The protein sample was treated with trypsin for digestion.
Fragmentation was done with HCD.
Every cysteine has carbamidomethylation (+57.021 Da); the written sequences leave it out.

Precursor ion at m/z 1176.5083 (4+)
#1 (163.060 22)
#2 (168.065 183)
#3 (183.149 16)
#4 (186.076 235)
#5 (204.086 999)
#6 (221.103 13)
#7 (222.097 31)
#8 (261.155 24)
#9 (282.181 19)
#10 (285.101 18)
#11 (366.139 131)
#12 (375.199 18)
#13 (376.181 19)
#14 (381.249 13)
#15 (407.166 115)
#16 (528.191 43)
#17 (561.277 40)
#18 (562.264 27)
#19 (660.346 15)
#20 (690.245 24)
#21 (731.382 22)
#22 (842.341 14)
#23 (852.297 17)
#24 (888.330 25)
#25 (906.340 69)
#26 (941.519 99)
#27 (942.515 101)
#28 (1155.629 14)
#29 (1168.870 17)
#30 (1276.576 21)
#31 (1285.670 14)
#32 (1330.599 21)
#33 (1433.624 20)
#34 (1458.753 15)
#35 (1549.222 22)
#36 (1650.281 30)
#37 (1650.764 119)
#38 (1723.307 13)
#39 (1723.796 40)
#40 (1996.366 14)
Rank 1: unknown
Precursor neutral mass: 4702.004 Da